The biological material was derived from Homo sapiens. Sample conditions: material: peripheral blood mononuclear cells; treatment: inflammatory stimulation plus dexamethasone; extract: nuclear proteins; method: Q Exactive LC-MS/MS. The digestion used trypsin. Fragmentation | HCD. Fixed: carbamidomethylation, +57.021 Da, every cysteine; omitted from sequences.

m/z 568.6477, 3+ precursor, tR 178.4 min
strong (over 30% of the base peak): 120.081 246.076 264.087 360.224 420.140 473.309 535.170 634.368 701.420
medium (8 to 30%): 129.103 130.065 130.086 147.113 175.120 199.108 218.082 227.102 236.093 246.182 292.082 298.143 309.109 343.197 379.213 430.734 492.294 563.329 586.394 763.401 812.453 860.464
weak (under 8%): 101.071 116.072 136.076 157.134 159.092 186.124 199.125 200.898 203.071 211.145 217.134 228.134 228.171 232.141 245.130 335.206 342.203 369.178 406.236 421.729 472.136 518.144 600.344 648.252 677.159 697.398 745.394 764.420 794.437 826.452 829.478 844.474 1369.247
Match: FPIKWTAPEAALFGR (prob. 0.99)
Mods: none; Formula: C83H122N20O19; Calculated monoisotopic mass: 1702.9195 Da; Mass error: +1.0 ppm; Protein: Tyrosine-protein kinase Fgr (FGR, P09769); Measured neutral mass: 1702.921 Da; Order not fixed by the main ion series: F1-P2, I3-A7
Explained peaks: 120.081 [imm(F)], 159.092 [imm(W)], 175.120 [y1], 217.134 [a2], 232.141 [y2], 245.130 [b2], 298.143 [int(APE)], 369.178 [int(APEA)], 379.213 [y3], 421.729 [y8-H2O²⁺], 430.734 [y8²⁺], 492.294 [y4], 563.329 [y5], 634.368 [y6], 745.394 [y7-H2O], 763.401 [y7], 826.452 [b7-H2O], 844.474 [b7], 860.464 [y8]